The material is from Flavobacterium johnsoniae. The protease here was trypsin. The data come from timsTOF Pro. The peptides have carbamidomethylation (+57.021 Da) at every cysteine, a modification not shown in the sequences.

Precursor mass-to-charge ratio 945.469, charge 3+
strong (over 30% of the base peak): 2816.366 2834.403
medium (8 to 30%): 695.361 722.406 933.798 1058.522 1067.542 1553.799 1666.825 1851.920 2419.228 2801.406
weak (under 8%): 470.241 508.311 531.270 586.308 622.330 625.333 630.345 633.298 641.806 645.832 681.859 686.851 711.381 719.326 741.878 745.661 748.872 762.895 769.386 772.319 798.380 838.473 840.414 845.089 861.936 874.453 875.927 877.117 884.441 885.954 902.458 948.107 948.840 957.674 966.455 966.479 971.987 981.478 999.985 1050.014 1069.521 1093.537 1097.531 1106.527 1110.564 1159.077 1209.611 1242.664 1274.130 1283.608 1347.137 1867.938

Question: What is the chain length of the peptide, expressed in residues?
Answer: It contains 25 residues.

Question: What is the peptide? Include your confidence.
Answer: {"MGVETTVRPSLAFYNTTEDVDTFIK": "99%"}

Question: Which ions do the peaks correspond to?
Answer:
m/z 508.311: y4
m/z 586.308: b11++
m/z 633.298: y11-NH3++
m/z 641.806: y11++
m/z 686.851: b13-NH3++
m/z 695.361: b13++
m/z 722.406: y6
m/z 874.453: b8
m/z 875.927: b16-NH3++
m/z 884.441: b16++
m/z 966.479: y8
m/z 971.987: y17-H2O++
m/z 1050.014: y18-H2O++
m/z 1058.522: b10
m/z 1067.542: y9
m/z 1097.531: b20-H2O++
m/z 1106.527: b20++
m/z 1159.077: y20++
m/z 1209.611: y21++
m/z 1242.664: b12
m/z 1274.130: y22++
m/z 1666.825: b15
m/z 1851.920: b17-NH3